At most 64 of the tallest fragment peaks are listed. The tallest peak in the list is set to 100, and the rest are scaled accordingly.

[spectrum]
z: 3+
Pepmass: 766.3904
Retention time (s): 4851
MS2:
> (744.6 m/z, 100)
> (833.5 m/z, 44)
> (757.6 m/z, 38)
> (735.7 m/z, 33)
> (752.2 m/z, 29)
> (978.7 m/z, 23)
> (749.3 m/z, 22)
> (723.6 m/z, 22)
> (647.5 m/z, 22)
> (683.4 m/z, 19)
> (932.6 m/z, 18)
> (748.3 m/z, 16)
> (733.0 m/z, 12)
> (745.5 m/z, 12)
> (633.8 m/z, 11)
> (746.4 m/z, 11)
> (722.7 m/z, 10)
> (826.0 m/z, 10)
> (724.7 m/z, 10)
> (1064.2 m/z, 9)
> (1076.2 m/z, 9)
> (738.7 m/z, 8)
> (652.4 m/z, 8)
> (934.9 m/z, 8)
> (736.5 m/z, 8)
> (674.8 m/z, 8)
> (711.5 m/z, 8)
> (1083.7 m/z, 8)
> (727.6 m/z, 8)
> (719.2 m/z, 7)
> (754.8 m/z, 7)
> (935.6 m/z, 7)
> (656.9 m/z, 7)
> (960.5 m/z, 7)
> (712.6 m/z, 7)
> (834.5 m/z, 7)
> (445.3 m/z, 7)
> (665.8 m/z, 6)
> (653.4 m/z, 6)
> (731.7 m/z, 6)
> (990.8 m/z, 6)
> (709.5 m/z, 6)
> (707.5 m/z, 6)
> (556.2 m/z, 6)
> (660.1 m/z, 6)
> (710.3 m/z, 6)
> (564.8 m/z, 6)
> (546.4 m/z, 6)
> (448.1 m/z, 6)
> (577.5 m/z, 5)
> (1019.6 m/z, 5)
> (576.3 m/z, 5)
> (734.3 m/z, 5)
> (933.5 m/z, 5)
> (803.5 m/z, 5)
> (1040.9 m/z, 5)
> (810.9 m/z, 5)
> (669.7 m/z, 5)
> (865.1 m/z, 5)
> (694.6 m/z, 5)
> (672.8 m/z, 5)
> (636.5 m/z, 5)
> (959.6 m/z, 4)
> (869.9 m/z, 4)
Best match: (carb)-AVKSGNAHEVDDVVWTTAGGIK
Assignment confidence: moderate, 75%
Runners-up: AVK(carb)SGNAHEVDDVVWTTAGGIK (very low, 15%)
The fragments leave the site open.
Species: Bacillus subtilis
Matched peaks for the leading candidate:
445.3 → y_5
546.4 → y_6
576.3 → b_11^2+
633.8 → b_12^2+
647.5 → y_7
683.4 → b_13^2+
733.0 → b_14^2+
826.0 → b_15^2+
833.5 → y_8
834.5 → y_8 iso1
932.6 → y_9
933.5 → y_9 iso1
934.9 → y_18^2+
978.7 → y_19^2+
1076.2 → b_21^2+

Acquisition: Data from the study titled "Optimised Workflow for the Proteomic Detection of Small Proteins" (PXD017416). The origin of the sample is Bacillus subtilis subsp. subtilis str. 168. The sample: strain: 168 trp+; material: cells; extract: Lys-C digest; method: LTQ Orbitrap Elite, CID. Fragmentation mode: CID. The fragment scans are low resolution (about ±0.5 m/z).